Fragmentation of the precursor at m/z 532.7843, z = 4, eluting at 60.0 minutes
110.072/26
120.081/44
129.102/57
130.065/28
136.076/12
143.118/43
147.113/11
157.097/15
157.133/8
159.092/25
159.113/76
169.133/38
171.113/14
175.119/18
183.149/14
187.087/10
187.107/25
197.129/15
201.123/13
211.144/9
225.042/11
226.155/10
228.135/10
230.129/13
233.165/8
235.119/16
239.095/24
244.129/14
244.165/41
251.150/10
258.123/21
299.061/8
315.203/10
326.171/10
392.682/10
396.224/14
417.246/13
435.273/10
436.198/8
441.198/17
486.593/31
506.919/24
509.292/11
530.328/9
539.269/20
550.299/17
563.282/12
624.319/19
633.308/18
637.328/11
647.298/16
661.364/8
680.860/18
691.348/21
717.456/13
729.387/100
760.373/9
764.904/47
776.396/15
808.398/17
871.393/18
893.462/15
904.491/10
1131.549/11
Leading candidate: SVGVAWAPLDDLKDMASKPK (high)
PTMs: none | Error: +2.2 ppm | Backbone bonds with an ion: 14 of 19 | Taxon: Homo sapiens | Measured neutral mass: 2127.108 Da | Order taken from the database: S1-V2, A5-W6, A16-K18
Annotation:
129.10  y1-H2O+
147.11  y1+
159.09  imm(W)
159.11  a2+
187.11  b2+
226.16  y2-H2O+
228.14  int(GVA)
244.13  b3+
244.17  y2+
326.17  int(PLD)
396.22  b5-H2O+
441.20  int(PLDD)
486.59  y13+++
509.29  y9++
530.33  y5+
624.32  y11++
661.36  y6+
680.86  y12++
729.39  y13++
764.90  y14++
776.40  y7+
893.46  y16++
904.49  y8+

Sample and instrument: The analysed material came from Homo sapiens. Spectra were acquired by HCD fragmentation.